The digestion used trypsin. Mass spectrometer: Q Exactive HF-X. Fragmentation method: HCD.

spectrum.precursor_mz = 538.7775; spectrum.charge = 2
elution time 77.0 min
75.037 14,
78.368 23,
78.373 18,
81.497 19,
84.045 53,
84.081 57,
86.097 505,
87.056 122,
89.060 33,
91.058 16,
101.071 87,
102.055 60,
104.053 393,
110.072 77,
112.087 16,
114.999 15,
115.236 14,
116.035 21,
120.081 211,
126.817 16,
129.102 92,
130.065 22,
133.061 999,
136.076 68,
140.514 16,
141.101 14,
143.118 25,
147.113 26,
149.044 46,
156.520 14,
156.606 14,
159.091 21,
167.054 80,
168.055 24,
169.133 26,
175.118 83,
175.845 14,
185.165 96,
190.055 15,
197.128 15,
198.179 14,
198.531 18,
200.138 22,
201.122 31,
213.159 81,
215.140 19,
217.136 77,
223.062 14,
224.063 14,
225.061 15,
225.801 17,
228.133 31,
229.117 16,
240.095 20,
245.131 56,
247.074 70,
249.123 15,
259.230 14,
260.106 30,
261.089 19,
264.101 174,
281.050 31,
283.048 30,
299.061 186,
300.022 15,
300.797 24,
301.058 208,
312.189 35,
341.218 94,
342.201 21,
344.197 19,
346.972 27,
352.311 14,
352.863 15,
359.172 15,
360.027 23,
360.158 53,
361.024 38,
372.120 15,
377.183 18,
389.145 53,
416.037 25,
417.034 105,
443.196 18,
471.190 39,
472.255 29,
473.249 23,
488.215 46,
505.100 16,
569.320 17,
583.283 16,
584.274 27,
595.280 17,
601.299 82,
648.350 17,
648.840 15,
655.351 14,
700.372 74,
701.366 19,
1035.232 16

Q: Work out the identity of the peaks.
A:
133.061 y1
264.101 y2
377.183 y3
213.159 b2
341.218 b3
472.255 b4
601.299 b5
700.372 b6
116.035 y1-NH3
247.074 y2-NH3
359.172 y3-H2O
360.158 y3-NH3
583.283 b5-H2O
584.274 b5-NH3
185.165 a2
200.138 internal VQ-CO
201.122 internal EV-CO
217.136 internal LM-CO
228.133 internal VQ
229.117 internal EV
245.131 internal LM
260.106 internal QM
261.089 internal ME
342.201 internal EVL
344.197 internal VLM
389.145 internal QME
488.215 internal VQME
84.045 Imm-E-H2O
86.097 Imm-L/I
87.056 Imm-N
101.071 Imm-Q
102.055 Imm-E
104.053 Imm-M

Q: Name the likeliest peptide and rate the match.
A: LVQMEVLMN
Conf.: confident, 99%

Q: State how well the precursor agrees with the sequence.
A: Error -0.1 ppm vs. calculated m/z 538.7776.

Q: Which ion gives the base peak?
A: Identity of m/z 133.061: y1 - the last residue (N), charge 1+.

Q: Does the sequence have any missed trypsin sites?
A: Count: 0.